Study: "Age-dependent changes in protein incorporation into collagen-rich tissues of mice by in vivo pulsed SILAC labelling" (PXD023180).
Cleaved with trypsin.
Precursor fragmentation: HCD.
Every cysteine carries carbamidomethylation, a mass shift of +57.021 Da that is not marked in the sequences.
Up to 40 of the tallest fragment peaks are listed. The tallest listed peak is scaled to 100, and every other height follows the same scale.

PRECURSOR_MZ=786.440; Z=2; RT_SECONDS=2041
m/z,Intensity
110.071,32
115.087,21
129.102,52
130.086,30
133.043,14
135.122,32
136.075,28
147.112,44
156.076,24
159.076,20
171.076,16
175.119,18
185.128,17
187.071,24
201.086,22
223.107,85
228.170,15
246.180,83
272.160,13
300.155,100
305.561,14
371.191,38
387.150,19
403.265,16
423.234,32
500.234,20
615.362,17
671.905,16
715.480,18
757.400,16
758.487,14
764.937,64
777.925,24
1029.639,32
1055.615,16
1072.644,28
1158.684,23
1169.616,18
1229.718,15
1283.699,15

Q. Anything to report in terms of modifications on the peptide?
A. Yes. Modification(s): citrullination on R12.

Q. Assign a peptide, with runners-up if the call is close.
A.
  ADIAESQVNKLR[Deamidated]VK 0.90

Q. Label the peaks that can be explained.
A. 147.112: y1, 246.180: y2, 403.265: y3, 758.487: y6, 1072.644: y9, 187.071: b2, 300.155: b3, 371.191: b4, 500.234: b5, 1169.616: b11, 129.102: y1-H2O, 130.086: y1-NH3, 228.170: y2-H2O, 1055.615: y9-NH3, 159.076: a2, 272.160: a3, 777.925: prec-NH3 2+, 185.128: int. IA, 201.086: int. AE

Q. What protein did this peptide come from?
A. Myosin-2 (Myh2, G3UW82), residues 1917 to 1930; number of other genes with the same peptide: 3.

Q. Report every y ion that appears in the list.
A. y1, y2, y3, y6 and y9.